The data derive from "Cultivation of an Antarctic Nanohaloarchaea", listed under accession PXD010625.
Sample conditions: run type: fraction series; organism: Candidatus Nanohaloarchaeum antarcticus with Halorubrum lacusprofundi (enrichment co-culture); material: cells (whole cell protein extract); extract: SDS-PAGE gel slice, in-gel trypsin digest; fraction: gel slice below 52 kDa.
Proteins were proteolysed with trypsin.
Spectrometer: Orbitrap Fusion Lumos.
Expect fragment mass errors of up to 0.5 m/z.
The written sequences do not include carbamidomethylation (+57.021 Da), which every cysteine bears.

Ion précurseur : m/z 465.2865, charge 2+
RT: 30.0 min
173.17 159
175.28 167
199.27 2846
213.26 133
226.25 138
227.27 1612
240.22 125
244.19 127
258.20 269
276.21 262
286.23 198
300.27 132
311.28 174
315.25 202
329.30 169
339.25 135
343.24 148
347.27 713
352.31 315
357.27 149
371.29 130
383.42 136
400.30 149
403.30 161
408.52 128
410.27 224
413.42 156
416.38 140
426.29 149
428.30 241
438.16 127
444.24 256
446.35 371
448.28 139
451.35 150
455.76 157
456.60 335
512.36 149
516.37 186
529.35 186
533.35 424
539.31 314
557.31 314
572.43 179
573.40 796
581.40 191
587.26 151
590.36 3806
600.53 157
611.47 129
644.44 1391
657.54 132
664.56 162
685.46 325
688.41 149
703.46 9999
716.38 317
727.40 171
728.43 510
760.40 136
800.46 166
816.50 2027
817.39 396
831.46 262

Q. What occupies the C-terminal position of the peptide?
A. Lysine [K].

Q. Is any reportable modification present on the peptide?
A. Modifications to report: none.

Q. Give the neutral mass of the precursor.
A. (m/z − 1.00728) × 2 = 928.558 Da.

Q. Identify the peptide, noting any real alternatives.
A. LLLGSVAEK [0.99]

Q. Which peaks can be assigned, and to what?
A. 199.27 a2, 227.27 b2, 276.21 y2, 347.27 y3, 352.31 y7²⁺, 428.30 y4-H2O, 446.35 y4, 533.35 y5, 573.40 y6-NH3, 590.36 y6, 685.46 y7-H2O, 703.46 y7, 816.50 y8, 817.39 y8+i

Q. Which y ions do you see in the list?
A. y2, y3, y4, y5, y6, y7 and y8.

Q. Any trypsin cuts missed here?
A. Missed sites: 0.

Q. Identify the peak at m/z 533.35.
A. The peak at m/z 533.35 comes from y5, that is, the last 5 residues (SVAEK), charge 1+.

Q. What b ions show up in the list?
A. b2.